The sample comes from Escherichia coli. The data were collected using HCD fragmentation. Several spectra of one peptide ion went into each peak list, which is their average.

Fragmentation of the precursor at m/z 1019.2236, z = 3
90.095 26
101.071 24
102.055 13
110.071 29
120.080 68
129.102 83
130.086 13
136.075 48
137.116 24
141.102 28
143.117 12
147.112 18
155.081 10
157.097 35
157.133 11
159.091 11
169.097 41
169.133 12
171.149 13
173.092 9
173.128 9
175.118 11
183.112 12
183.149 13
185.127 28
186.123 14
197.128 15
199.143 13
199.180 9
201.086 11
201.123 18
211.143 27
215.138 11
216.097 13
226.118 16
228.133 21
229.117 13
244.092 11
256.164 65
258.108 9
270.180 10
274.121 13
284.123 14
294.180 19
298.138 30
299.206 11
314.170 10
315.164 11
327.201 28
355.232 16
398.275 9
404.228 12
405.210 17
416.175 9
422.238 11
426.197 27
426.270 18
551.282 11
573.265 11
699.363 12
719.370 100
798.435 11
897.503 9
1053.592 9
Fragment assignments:
- 147.112: y1
- 294.180: y2
- 422.238: y3
- 551.282: y4
- 719.370: y6
- 157.097: b2
- 256.164: b3
- 355.232: b4
- 426.270: b5
- 130.086: y1-NH3
- 404.228: y3-H2O
- 405.210: y3-NH3
- 129.102: a2
- 398.275: a5
- 244.092: internal DAG
- 270.180: internal VVA
- 298.138: internal PAE
- 299.206: internal GLK
- 314.170: internal DVV
- 426.197: internal PAEQ
- 573.265: internal PAEQF
- 101.071: imm. Q
- 102.055: imm. E
- 120.080: imm. F
Rank 1: GVVVAIDK[Carboxymethyl]DVVLVDAGLKSESAIPAEQFK
Posterior probability: 90%
Modifications: carboxymethylation on K8 | Bonds covered: 9 of 28 | Protein match: Small ribosomal subunit protein bS1 (rpsA, P0AG67) | Residues: 26-54 | Protein's organism: Escherichia coli | Order not shown by the fragments: G1-V2, I6-I23, P24-A25